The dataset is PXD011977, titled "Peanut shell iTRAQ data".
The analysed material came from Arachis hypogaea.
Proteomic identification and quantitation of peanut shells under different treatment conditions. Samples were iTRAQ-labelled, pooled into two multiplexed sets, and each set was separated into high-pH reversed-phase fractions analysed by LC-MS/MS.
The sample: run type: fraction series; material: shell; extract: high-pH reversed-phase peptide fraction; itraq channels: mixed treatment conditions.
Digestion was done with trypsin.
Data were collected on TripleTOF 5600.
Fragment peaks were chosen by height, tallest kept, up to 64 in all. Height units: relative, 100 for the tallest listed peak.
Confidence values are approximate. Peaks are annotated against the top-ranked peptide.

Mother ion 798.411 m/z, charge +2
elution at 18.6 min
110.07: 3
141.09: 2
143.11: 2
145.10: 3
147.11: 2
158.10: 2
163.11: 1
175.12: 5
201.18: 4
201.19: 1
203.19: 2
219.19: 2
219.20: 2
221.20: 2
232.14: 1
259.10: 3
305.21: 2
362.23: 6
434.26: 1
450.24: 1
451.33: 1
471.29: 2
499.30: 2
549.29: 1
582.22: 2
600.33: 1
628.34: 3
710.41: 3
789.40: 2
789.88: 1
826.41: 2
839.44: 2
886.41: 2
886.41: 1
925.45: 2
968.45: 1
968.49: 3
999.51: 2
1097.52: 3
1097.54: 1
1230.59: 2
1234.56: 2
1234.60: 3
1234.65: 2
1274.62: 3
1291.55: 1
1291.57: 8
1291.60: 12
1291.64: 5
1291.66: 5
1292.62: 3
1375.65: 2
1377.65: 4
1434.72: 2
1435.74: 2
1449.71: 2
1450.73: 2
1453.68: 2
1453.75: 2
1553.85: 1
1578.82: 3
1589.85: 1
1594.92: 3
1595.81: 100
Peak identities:
175.12: y1
450.24: y3
710.41: y5
839.44: y6
968.49: y7
1097.52: y8
1234.60: y9
362.23: b1
499.30: b2
628.34: b3
886.41: b5
999.51: b6
1274.62: b8
158.10: y1-17
471.29: a2
600.33: a3
789.40: p-18^2+
789.88: p-17^2+
1595.81: p
110.07: imm(H)
305.21: intact tag
Proposed peptides: {"(itraq8)-GHEEELFQFR": 0.99}
Modifications: an iTRAQ 8-plex tag on the N-terminus
Formula: C65[13C]7H106N19[15N]O21
Calculated mass: 1594.8047 Da
Source protein: peptidylprolyl isomerase (Ahy_A04g019835, A0A445DGU8)
Protein positions: 310-319
Measured neutral mass: 1594.807 Da
Residues the ladder does not order: none